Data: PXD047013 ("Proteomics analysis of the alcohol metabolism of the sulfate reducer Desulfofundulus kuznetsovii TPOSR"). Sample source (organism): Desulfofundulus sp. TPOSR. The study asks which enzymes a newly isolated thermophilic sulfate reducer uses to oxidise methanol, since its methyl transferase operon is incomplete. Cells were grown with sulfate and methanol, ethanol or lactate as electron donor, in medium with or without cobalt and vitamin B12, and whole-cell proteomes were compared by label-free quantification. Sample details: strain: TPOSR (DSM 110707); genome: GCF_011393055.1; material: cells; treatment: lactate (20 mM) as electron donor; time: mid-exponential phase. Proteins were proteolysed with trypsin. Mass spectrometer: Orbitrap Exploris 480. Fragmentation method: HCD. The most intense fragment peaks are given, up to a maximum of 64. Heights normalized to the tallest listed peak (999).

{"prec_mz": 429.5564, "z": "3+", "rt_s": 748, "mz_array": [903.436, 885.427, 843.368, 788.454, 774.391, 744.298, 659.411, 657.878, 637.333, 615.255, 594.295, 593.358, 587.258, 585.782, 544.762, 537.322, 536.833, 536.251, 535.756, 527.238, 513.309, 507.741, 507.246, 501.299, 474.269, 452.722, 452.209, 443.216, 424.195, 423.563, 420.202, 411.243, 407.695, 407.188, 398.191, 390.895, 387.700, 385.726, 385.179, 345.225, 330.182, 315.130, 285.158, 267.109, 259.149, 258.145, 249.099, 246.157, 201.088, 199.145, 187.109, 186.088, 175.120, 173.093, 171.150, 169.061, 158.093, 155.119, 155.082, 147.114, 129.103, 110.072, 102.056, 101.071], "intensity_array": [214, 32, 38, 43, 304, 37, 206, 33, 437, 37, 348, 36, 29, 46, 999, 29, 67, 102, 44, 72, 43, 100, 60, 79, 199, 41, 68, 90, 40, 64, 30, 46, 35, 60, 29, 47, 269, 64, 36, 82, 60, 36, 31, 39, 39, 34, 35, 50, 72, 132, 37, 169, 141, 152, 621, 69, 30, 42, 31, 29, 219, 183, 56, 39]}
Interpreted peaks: {"101.071": "imm Q", "102.056": "imm E", "110.072": "imm H", "158.093": "y_1-NH3", "171.150": "a_2", "175.120": "y_1", "186.088": "GQ internal", "199.145": "b_2", "246.157": "y_2", "249.099": "EH-H2O internal", "267.109": "EH internal", "285.158": "VGQ internal", "315.130": "GQE internal", "345.225": "y_3", "387.700": "y_6^2", "398.191": "b_7-H2O^2", "443.216": "y_7-H2O^2", "474.269": "y_4", "507.246": "y_8-H2O^2", "507.741": "y_8-NH3^2", "535.756": "y_9-H2O^2", "536.251": "y_9-NH3^2", "544.762": "y_9^2", "585.782": "y_10-NH3^2", "594.295": "y_10^2", "637.333": "y_5", "774.391": "y_6", "885.427": "y_7-H2O", "903.436": "y_7"}
Top hit: VVGQEHYEVAR - confident, 99%
Elemental formula: C56H87N17O18 | Monoisotopic mass: 1285.6415 Da | Intensity explained: 70% | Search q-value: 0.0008 | Observed mass: 1285.647 Da | Peptide ends: one end was not made by the enzyme | Order not fixed by the main ion series: G3-Q4